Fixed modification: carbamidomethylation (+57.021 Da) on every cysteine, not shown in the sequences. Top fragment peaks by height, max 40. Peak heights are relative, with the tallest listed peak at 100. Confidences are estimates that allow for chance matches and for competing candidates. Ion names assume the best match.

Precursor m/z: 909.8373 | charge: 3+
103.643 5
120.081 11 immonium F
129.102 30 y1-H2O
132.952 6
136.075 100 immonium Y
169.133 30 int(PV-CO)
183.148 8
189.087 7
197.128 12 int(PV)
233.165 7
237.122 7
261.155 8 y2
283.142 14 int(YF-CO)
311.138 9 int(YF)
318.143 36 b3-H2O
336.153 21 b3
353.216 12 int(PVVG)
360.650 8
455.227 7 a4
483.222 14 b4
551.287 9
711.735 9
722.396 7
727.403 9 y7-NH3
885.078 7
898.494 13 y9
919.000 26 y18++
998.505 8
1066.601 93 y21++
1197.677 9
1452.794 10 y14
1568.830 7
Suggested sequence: ATYFLPVVGLVDPSELKPGDLVGVNK [90%]
Modifications: none; Mass error: +0.2 ppm; Backbone bonds with an ion: 7 of 25; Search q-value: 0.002; Stretches of unproven order: A1-Y3, P6-V8, G9-D12, P13-K17, P18-V24, N25-K26

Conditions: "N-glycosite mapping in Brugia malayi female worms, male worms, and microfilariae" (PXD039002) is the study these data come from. Organism of origin: Brugia malayi. Sample conditions: material: whole worms; time: adult female; treatment: PNGase F deglycosylation in 18O water; extract: total tryptic peptides (no enrichment). Proteins were digested with trypsin. Fragmentation was carried out by HCD, with Q Exactive as the instrument.